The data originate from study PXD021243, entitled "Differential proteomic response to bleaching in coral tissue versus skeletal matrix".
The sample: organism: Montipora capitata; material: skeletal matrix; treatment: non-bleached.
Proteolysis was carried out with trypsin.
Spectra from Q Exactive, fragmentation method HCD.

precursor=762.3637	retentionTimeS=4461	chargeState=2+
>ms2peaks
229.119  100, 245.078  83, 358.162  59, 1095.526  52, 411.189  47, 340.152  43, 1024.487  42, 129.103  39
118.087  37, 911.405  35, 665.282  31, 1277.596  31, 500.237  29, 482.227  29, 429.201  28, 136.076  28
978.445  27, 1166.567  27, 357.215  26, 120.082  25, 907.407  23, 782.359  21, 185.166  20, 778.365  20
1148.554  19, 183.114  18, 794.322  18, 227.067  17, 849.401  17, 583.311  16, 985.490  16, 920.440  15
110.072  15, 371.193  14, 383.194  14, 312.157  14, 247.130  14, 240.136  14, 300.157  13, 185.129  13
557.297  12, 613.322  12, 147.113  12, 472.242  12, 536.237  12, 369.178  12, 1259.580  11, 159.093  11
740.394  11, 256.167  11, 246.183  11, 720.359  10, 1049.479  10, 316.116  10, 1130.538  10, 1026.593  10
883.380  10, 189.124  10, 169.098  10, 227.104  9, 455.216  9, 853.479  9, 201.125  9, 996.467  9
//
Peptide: EDLAALEKDYEEV (near certain, 99%)
Molecular formula: C66H102N14O27 | Explained intensity: 62% | Measured neutral mass: 1522.713 Da | Stretches of unproven order: E1-D2, K8-D9
What each peak is: [(118.087, "y1"), (136.076, "imm(Y)"), (185.129, "internal LA"), (227.067, "b2-H2O"), (229.119, "y2-H2O"), (245.078, "b2"), (247.130, "y2"), (256.167, "internal LAA"), (300.157, "internal DLA"), (340.152, "b3-H2O"), (358.162, "b3"), (371.193, "internal DLAA"), (411.189, "b4-H2O"), (429.201, "b4"), (472.242, "a5"), (482.227, "b5-H2O"), (500.237, "b5"), (536.237, "internal EKDY"), (613.322, "b6"), (782.359, "y6"), (911.405, "y7"), (985.490, "b9"), (1024.487, "y8"), (1095.526, "y9"), (1130.538, "b10-H2O"), (1148.554, "b10"), (1166.567, "y10"), (1259.580, "b11-H2O"), (1277.596, "b11")]